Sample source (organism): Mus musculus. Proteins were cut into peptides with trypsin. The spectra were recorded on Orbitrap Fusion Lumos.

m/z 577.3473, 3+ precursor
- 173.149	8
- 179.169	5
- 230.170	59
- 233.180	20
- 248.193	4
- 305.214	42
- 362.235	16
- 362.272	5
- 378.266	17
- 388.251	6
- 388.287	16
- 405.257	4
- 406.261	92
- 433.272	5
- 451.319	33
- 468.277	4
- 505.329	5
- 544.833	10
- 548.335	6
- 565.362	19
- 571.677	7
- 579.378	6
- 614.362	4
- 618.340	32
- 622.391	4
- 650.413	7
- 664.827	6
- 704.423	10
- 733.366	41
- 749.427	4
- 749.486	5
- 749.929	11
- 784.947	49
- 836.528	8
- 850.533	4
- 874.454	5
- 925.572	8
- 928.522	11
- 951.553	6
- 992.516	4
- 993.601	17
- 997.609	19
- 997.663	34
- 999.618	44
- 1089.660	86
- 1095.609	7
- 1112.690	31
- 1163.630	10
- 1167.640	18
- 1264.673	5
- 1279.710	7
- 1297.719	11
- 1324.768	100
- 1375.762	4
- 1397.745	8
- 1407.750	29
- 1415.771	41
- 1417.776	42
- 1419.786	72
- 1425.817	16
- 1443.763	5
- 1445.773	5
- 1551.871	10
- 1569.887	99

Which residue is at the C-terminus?
Lysine, symbol K.

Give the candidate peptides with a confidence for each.
(+304.21)-TPDDK(+304.21)NK(+304.21)
Match confidence: 0.99

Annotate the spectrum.
451.319 y1 +K(+304.21), 565.362 y2 +N, 997.663 y3 +K(+304.21), 1112.690 y4 +D, 614.362 y5++ +D, 1324.768 y6 +P, 406.261 b1 +(+304.21)-T, 618.340 b3 +PD, 733.366 b4 +D, 1279.710 b6 +K(+304.21)N, 548.335 y2-NH3, 378.266 a1, 874.454 internal PDDK(+304.21)N, 305.214 intact tag